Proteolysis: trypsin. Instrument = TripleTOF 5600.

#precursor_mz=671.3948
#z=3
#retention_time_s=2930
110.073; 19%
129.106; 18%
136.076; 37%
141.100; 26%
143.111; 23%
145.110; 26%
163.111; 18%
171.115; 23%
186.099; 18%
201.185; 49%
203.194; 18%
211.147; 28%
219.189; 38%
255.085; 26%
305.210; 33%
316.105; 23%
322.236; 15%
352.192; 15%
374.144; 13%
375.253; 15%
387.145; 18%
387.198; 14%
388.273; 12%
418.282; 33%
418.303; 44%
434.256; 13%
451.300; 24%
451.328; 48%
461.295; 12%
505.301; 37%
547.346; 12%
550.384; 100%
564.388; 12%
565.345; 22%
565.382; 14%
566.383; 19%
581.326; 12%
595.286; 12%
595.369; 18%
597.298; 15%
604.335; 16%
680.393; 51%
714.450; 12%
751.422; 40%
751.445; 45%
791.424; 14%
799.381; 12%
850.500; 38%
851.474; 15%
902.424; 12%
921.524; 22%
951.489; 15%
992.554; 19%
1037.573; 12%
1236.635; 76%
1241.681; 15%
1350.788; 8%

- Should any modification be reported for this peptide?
  Yes, modified as follows: an iTRAQ 8-plex tag on the N-terminus, deamidation on N3 and an iTRAQ 8-plex tag on K13.

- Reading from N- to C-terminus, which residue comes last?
  K (lysine).

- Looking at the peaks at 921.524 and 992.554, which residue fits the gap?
  The step is 71.030; alanine (A) has residue mass 71.037 and matches it.

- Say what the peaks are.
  {"y2+ +VK(+304.21)": 550.38, "b1+ +(+304.21)-L": 418.30, "b3+ +FN(+0.98)": 680.39, "b4+ +A": 751.42, "b5+ +V": 850.50, "b6+ +A": 921.52, "b7+ +A": 992.55, "b9+ +ED": 1236.64, "b2-H2O+": 547.35, "intact tag": 305.21}

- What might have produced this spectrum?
  (+304.21)-LFN(+0.98)AVAAEDLIVK(+304.21) 98%

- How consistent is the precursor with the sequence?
  Calculation gives m/z 671.4011, hence an error of -9.4 ppm.

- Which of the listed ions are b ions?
  b1, b3, b4, b5, b6, b7 and b9.

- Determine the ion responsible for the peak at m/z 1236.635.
  The identity of the m/z 1236.635 peak is b9+: the first 9 residues (LFNAVAAED), charge 1+.

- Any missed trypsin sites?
  It has none.